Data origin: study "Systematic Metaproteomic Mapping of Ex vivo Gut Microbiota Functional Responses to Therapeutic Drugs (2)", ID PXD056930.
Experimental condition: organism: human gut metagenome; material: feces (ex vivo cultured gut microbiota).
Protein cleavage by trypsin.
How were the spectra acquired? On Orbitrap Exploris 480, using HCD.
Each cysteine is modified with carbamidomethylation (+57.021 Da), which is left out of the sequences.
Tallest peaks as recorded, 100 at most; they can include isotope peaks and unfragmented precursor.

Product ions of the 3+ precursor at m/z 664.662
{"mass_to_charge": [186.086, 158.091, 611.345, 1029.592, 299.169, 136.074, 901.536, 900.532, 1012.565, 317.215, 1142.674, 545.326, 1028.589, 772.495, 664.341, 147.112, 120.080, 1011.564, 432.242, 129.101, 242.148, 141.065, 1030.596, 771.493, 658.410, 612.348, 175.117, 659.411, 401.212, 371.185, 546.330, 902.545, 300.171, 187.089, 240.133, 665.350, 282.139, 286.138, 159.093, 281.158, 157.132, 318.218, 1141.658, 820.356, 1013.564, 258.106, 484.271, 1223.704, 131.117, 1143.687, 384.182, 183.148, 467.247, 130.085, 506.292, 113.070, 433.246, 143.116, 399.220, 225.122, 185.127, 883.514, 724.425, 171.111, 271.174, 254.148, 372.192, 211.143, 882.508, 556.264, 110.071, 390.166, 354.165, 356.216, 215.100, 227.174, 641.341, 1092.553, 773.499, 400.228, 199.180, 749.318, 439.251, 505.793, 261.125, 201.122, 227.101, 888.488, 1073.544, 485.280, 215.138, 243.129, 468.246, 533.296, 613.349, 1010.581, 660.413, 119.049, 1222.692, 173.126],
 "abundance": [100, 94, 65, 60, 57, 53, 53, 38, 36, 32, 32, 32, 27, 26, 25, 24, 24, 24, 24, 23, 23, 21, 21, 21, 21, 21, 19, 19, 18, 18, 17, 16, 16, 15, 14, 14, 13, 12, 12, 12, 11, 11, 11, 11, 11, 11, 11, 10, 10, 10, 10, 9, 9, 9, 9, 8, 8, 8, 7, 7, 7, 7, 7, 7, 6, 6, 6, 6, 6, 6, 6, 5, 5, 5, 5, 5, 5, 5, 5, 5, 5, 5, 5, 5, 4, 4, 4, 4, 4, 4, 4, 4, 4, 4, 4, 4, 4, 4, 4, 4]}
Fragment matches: 175.12 -> y1; 401.21 -> y3; 611.35 -> y5; 724.43 -> y6; 1073.54 -> y9; 261.13 -> b2; 390.17 -> b3; 749.32 -> b6; 820.36 -> b7; 158.09 -> y1-NH3; 384.18 -> y3-NH3; 439.25 -> b4-CH4SO; 286.14 -> int. DAV; 136.07 -> immonium Y; 159.09 -> y1-NH3 iso1; 612.35 -> y5 iso1; 613.35 -> y5 iso2
Sequences that fit:
1) IM[Oxidation]ELMDAVDAYIPIPER (confident, 98%)
Mods: oxidation on M2; Formula: C88H142N20O28S2; Calculated monoisotopic mass: 1990.9744 Da; Intensity explained: 22%; Bonds covered: 9 of 16; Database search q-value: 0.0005; Measured neutral mass: 1990.964 Da; Order not fixed by the main ion series: I1-M2, L4-D6, D9-Y11, P13-I14, P15-E16
Apparently also in the isolation window: NALQELIIDGIK/2 at m/z 663.89, with 147.11 -> y1; 186.09 -> b2; 299.17 -> b3; 317.22 -> y3; 432.24 -> y4; 545.33 -> y5; 556.26 -> b5; 658.41 -> y6; 771.49 -> y7; 900.53 -> y8; 1028.59 -> y9